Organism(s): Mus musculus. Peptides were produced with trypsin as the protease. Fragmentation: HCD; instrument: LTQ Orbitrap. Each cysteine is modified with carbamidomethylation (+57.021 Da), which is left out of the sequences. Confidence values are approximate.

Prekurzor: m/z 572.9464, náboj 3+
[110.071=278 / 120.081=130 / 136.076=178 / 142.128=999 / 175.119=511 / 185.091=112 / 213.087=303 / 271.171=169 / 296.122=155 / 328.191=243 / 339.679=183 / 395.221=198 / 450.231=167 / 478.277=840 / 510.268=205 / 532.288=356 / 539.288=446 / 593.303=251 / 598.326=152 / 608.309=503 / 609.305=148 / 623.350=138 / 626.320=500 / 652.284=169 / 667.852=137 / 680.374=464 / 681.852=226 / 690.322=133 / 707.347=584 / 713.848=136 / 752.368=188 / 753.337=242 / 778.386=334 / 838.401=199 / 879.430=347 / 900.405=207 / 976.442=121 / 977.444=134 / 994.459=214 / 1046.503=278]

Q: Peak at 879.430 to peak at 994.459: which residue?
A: The distance between the peaks is 115.029, which fits the residue mass of aspartate (D), 115.027.

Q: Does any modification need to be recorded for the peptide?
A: Yes. What should be reported: a deuterated dimethyl label on the N-terminus.

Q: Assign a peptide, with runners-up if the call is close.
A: (me2+4)-HTGPNSPDTANDGFVR - 0.90

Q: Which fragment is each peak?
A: 110.071 = Imm-H, 120.081 = Imm-F, 142.128 = a(1), 175.119 = y(1), 185.091 = int(SP), 213.087 = int(PD), 271.171 = b(2), 328.191 = b(3), 478.277 = y(4), 539.288 = b(5), 593.303 = y(5), 598.326 = a(6), 608.309 = b(6)-H2O, 626.320 = b(6), 690.322 = y(6)-NH3, 707.347 = y(6), 778.386 = y(7), 838.401 = b(8), 879.430 = y(8), 976.442 = y(9)-H2O, 977.444 = y(9)-NH3, 994.459 = y(9)

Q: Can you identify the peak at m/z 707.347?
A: The ion observed at m/z 707.347 is y(6). It represents the last 6 residues (NDGFVR), charge 1+.

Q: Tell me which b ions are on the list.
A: b2, b3, b5, b6 and b8.